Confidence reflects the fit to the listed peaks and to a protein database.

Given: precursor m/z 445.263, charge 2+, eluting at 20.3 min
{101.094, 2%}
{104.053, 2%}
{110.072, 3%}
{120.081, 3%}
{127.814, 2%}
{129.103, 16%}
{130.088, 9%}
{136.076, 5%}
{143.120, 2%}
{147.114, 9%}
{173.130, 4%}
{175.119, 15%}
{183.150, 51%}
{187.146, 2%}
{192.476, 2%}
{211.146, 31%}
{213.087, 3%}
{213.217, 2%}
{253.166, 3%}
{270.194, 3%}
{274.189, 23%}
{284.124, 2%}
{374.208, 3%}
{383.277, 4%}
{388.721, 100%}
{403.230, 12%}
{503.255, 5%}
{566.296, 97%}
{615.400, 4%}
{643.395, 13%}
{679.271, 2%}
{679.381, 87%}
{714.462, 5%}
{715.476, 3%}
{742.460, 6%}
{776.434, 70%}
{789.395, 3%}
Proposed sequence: IPLYEVR
Conf.: 0.99
Mods: none
Chemical formula: C42H68N10O11
Calculated mass: 888.5069 Da
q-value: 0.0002
Fragment annotation: 175.119 [y1], 274.189 [y2], 403.230 [y3], 566.296 [y4], 679.381 [y5], 776.434 [y6], 388.721 [y6++], 211.146 [b2], 183.150 [a2], 374.208 [PLY internal], 503.255 [PLYE internal], 136.076 [immonium Y]

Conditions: The sample is from Acididesulfobacillus acetoxydans. Sample conditions: strain: DSM 29876; material: cells; medium: anoxic basal medium with glycerol and yeast extract; time: mid-exponential phase; treatment: nitrate as electron acceptor (20 mM nitrate). Proteolytic enzyme: trypsin. Acquisition details: instrument Orbitrap Exploris 480, fragmentation HCD.